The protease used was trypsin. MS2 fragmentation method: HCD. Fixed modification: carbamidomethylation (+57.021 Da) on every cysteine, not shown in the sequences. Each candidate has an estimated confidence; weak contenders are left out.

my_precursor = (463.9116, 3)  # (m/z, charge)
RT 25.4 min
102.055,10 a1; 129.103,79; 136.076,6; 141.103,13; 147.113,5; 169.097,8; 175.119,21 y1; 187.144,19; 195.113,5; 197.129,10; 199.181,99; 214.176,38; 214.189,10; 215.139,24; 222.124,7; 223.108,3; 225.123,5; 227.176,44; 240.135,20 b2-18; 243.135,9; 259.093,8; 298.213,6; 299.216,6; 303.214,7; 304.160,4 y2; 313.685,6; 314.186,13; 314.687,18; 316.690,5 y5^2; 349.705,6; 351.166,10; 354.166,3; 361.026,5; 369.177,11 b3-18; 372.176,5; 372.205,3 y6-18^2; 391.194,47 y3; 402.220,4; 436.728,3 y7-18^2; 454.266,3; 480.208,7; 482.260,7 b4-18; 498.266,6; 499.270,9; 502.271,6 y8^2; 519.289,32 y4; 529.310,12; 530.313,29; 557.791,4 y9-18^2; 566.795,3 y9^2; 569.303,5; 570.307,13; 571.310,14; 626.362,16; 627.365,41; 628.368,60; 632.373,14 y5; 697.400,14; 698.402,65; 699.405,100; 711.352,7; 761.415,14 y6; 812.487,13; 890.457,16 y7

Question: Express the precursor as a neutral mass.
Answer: Subtract 1.00728 from the m/z and multiply the result by 3: 1388.713 Da.

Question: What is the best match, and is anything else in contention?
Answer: EKEIEELKSER
Est. probability: 99%

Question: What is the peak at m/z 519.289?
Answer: The peak at m/z 519.289 belongs to y4, i.e. the last 4 residues (KSER), charge 1+.

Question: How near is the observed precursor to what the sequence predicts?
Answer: The mass error is -1.3 ppm, as the calculated m/z is 463.9122.

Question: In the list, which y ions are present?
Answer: y1, y2, y3, y4, y5, y6, y7, y8 and y9.